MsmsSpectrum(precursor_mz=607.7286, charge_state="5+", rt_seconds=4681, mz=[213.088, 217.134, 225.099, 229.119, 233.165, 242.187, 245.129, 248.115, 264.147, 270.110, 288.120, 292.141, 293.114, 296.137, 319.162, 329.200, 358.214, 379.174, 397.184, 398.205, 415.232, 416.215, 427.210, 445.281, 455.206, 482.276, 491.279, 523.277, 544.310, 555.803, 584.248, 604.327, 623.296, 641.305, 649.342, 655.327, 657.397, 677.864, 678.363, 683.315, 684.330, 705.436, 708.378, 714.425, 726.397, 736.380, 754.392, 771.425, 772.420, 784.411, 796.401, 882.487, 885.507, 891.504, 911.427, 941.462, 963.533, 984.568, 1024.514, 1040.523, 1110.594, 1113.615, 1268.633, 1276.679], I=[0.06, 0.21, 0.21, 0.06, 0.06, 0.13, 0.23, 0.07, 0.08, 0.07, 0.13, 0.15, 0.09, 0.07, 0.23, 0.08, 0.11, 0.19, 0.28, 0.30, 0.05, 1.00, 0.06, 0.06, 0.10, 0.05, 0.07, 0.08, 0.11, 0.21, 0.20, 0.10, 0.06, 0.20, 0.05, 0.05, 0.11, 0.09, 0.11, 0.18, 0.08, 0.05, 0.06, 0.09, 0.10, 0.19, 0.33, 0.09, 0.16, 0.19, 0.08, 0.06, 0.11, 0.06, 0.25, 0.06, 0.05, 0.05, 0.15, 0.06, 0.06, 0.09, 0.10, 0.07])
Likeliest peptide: HSATPFLKVEPFLPGHYEVLDLKPN[Deamidated]GK
Probability: 99%
PTMs: deamidation on N25
Elemental formula: C143H216N34O39
Backbone bonds with an ion: 20 of 26
Organism: Homo sapiens
Residues whose order the peaks leave open: H1-S2, P5-F6, P14-H16, N25-K27
Marked peaks: y3 319.162, y4 416.215, y5 544.310, y6 657.397, y6 2+ 329.200, y7 772.420, y8 885.507, y9 984.568, y10 1113.615, y11 1276.679, y14 2+ 784.411, y14 3+ 523.277, b2 225.099, b3 296.137, b4 397.184, b6 641.305, b7 754.392, b8 882.487, b9 2+ 491.279, b10 1110.594, b10 2+ 555.803, b11 2+ 604.327, b12 2+ 677.864, y4-H2O 398.205, y5-NH3 2+ 264.147, b4-H2O 379.174, b6-H2O 623.296, b7-H2O 736.380, b9-H2O 963.533, b9-H2O 2+ 482.276, a7 726.397, internal PN[Deamidated] 213.088, internal PF-CO 217.134, internal VE 229.119, internal LK 242.187, internal PF 245.129, internal PN[Deamidated]G 270.110, internal PGH 292.141, internal YE 293.114, internal PFL 358.214, internal FLPG 415.232, internal PGHY 455.206, internal PGHYE 584.248, internal PGHYEV 683.315, internal PFLKVE 714.425, b12 2+ isotope 678.363

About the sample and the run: Material from Homo sapiens was analysed. Experimental condition: material: cultured colon cancer cells; method: Q Exactive LC-MS/MS. Proteins were cut into peptides with trypsin. The method of fragmentation was HCD.